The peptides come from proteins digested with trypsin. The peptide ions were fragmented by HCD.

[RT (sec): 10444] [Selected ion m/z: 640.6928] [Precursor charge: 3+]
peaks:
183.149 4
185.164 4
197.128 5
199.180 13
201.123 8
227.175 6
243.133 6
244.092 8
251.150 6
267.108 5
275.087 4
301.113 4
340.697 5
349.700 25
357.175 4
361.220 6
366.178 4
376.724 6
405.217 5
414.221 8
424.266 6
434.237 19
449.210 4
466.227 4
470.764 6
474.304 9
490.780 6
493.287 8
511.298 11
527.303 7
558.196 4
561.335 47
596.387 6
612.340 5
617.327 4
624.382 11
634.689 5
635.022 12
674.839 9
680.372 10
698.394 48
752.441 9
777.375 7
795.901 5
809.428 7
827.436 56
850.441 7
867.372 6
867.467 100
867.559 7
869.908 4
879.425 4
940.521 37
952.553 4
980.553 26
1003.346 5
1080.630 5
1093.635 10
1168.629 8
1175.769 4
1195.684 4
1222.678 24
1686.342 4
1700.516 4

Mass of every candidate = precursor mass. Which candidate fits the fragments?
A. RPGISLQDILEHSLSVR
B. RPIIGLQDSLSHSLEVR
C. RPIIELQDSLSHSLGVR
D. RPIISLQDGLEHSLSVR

Answer: A, RPGISLQDILEHSLSVR. Tally of matched b and y ions: 23 for A, 7 for B, 0 for C and 14 for D.

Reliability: firm
Fragment assignments:
int. IL-CO	199.180
int. IS	201.123
int. IL	227.175
int. LE	243.133
int. QD	244.092
int. EH	267.108
y6-H2O 2+	340.697
y6 2+	349.700
int. LQD	357.175
y3	361.220
b7 2+	376.724
y7-H2O 2+	405.217
y7 2+	414.221
b4	424.266
b8 2+	434.237
y8 2+	470.764
y4	474.304
b9 2+	490.780
b5-H2O	493.287
b5	511.298
y9 2+	527.303
y5	561.335
a6	596.387
b6	624.382
parent-H2O 3+	634.689
parent-NH3 3+	635.022
b12 2+	680.372
y6	698.394
b7	752.441
y7-H2O	809.428
y7	827.436
b8-NH3	850.441
b8	867.467
y8	940.521
a9	952.553
b9	980.553
b10	1093.635
y10	1168.629
b11	1222.678